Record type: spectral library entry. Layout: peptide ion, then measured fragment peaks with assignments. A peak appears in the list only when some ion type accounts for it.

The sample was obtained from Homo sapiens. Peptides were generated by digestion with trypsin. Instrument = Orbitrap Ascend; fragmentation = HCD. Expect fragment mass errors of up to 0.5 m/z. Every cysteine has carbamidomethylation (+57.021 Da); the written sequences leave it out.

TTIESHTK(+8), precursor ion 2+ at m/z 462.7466
{110.1, 19} = H immonium
{137.1, 27} = y1-H2O
{175.0, 39} = a2
{185.2, 33} = b2-H2O
{203.0, 30} = b2
{393.1, 19} = y3
{427.3, 14} = b4-H2O
{453.7, 14} = precursor-H2O 2+
{480.3, 43} = y4
{609.3, 59} = y5
{610.2, 13} = y5 isotope
{722.5, 100} = y6
Match confidence: 0.99

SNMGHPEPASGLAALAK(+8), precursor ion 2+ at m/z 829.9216
{185.0, 31} = b2-NH3
{481.3, 32} = y5
{499.3, 65} = a5
{527.2, 78} = b5
{624.3, 29} = b6
{625.5, 66} = b13 2+
{661.0, 41} = b14 2+
{729.6, 31} = y15 2+
{753.1, 30} = b7 or b16 2+
{906.6, 30} = y10
{1065.6, 31} = b11
{1132.7, 100} = y12
{1320.6, 31} = b14
Match confidence: 0.99

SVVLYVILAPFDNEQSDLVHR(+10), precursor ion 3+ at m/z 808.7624
{159.1, 31} = a2
{185.1, 20} = y1
{187.1, 26} = b2
{286.2, 33} = b3
{322.1, 24} = y2
{381.3, 16} = b4-H2O
{399.2, 23} = b4
{421.1, 16} = y3
{534.4, 25} = y4
{544.3, 14} = b5-H2O
{685.4, 14} = y11 2+
{733.8, 92} = y12 2+
{736.6, 20} = y6
{769.3, 53} = y13 2+
{825.9, 16} = y14 2+
{976.6, 16} = y8-NH3
{1107.6, 21} = y9
{1222.5, 18} = y10
{1369.6, 18} = y11
{1466.8, 100} = y12
{1467.8, 17} = y12 isotope
{1537.7, 15} = y13
Match confidence: 0.99

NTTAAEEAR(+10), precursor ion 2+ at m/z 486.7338
{185.1, 24} = y1
{188.1, 13} = a2
{216.0, 15} = b2
{239.2, 9} = y2-NH3
{256.2, 20} = y2
{385.0, 9} = y3
{477.9, 24} = precursor-H2O 2+
{514.2, 27} = y4
{585.3, 64} = y5
{656.4, 100} = y6
{757.4, 97} = y7
Match confidence: 0.99

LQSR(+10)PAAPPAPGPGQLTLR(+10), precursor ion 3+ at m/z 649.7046
{397.7, 42} = y7 2+
{416.2, 33} = b8 2+
{464.8, 31} = b9 2+
{474.7, 94} = y9 2+
{494.5, 12} = y4-H2O
{500.2, 11} = b10 2+
{512.3, 10} = y4
{558.7, 9} = y11 2+
{607.4, 36} = y12 2+
{626.1, 14} = b13 2+
{640.5, 21} = y5
{697.4, 13} = y6
{706.5, 19} = a7
{734.5, 81} = b7
{775.2, 14} = b16 2+
{777.4, 11} = y7-NH3
{794.5, 28} = y7
{851.5, 36} = y8
{930.5, 13} = y9-H2O
{948.6, 100} = y9
{949.6, 12} = y9 isotope
{999.7, 86} = b10
{1019.6, 11} = y10
{1116.7, 15} = y11
{1153.7, 9} = b12
Match confidence: 0.99